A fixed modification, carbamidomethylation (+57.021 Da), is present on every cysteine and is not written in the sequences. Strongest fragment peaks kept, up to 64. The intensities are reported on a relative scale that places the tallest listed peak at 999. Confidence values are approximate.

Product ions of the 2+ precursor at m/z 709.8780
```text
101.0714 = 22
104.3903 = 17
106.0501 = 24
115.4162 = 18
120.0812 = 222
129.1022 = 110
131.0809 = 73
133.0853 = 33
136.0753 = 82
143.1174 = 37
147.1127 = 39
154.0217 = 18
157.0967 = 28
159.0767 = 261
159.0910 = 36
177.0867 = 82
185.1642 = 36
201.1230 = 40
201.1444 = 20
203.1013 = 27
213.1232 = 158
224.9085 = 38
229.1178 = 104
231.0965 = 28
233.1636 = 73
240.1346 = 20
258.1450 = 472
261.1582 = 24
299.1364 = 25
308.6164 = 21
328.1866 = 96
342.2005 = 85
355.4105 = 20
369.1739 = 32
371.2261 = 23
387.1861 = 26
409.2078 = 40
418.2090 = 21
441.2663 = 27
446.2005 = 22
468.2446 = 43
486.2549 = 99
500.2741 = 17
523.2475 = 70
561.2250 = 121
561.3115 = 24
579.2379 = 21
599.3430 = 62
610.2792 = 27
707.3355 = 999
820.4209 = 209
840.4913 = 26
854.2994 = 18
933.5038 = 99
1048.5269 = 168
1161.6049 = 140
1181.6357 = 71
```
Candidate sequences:
  SAVIDLIPSNFDK, 99%
Bonds covered: 10 of 12
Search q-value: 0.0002
Observed mass: 1417.741 Da
Order not fixed by the main ion series: S1-A2, F11-D12
Peak labels:
```text
101.0714 = 22 <unknown>
104.3903 = 17 <unknown>
106.0501 = 24 <unknown>
115.4162 = 18 <unknown>
120.0812 = 222 <imm. F>
129.1022 = 110 <y1-H2O>
131.0809 = 73 <a2>
133.0853 = 33 <unknown>
136.0753 = 82 <unknown>
143.1174 = 37 <unknown>
147.1127 = 39 <y1>
154.0217 = 18 <unknown>
157.0967 = 28 <unknown>
159.0767 = 261 <b2>
159.0910 = 36 <unknown>
177.0867 = 82 <unknown>
185.1642 = 36 <unknown>
201.1230 = 40 <int. ID-CO>
201.1444 = 20 <unknown>
203.1013 = 27 <unknown>
213.1232 = 158 <unknown>
224.9085 = 38 <unknown>
229.1178 = 104 <int. ID>
231.0965 = 28 <unknown>
233.1636 = 73 <unknown>
240.1346 = 20 <b3-H2O>
258.1450 = 472 <b3>
261.1582 = 24 <unknown>
299.1364 = 25 <int. PSN>
308.6164 = 21 <unknown>
328.1866 = 96 <int. VID>
342.2005 = 85 <int. IDL>
355.4105 = 20 <unknown>
369.1739 = 32 <unknown>
371.2261 = 23 <b4>
387.1861 = 26 <unknown>
409.2078 = 40 <y3>
418.2090 = 21 <unknown>
441.2663 = 27 <unknown>
446.2005 = 22 <int. PSNF>
468.2446 = 43 <b5-H2O>
486.2549 = 99 <b5>
500.2741 = 17 <unknown>
523.2475 = 70 <y4>
561.2250 = 121 <unknown>
561.3115 = 24 <unknown>
579.2379 = 21 <unknown>
599.3430 = 62 <b6>
610.2792 = 27 <y5>
707.3355 = 999 <y6>
820.4209 = 209 <y7>
840.4913 = 26 <unknown>
854.2994 = 18 <unknown>
933.5038 = 99 <y8>
1048.5269 = 168 <y9>
1161.6049 = 140 <y10>
1181.6357 = 71 <unknown>
```

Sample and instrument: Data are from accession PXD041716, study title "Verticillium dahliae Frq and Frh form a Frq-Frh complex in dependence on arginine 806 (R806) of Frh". Species sampled: Verticillium dahliae JR2. Protein cleavage by trypsin. Acquisition was done on Q Exactive HF. Charge deconvolution was applied to those fragments whose charge was readable.